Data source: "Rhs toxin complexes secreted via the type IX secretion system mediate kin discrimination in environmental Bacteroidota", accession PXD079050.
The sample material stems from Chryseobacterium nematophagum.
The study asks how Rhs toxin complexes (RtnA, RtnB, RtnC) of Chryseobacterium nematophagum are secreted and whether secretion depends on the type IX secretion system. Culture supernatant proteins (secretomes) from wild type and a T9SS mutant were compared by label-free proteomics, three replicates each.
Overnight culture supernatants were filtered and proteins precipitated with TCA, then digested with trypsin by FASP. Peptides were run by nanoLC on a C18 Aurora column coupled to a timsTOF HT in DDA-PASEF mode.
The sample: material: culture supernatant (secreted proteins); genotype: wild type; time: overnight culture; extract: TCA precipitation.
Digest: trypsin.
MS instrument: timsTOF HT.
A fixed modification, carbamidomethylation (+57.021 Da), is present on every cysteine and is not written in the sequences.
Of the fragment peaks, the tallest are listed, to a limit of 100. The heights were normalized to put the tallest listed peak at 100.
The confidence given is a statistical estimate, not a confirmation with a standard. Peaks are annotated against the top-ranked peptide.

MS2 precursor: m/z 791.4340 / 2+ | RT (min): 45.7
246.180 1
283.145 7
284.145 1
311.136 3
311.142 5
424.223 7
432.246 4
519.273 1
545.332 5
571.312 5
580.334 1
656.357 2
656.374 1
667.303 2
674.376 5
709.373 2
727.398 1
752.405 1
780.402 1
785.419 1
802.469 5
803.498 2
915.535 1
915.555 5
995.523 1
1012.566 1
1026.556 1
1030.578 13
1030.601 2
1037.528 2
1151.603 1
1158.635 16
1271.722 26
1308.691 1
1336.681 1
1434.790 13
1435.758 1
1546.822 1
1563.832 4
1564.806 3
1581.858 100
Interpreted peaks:
* 246.180 = y2 +VK
* 432.246 = y4 +GE
* 545.332 = y5 +L
* 674.376 = y6 +E
* 802.469 = y7 +K
* 915.555 = y8 +L
* 1030.578 = y9 +D
* 1158.635 = y10 +Q
* 1271.722 = y11 +L
* 1434.790 = y12 +Y
* 311.142 = b2 +FY
* 424.223 = b3 +L
* 667.303 = b5 +QD
* 780.402 = b6 +L
* 1037.528 = b8 +KE
* 519.273 = b8 2+
* 1336.681 = b11 +LGE
* 1435.758 = b12 +V
* 656.357 = y6-H2O
* 1012.566 = y9-H2O
* 571.312 = y10-NH3 2+
* 709.373 = b12-H2O 2+
* 283.145 = a2
* 752.405 = a6
* 1308.691 = a11
* 1581.858 = prec
Peptide: FYLQDLKELGEVK 99%
Molecular formula: C74H116N16O22; Theoretical neutral mass: 1580.8450 Da; Mass error: +5.3 ppm; Matched intensity: 90%; Protein: Outer membrane protein assembly factor BamA (bamA, A0A3M7TE86); Residues: 111-123; Organism: Chryseobacterium nematophagum; Residues whose order the peaks leave open: G10-E11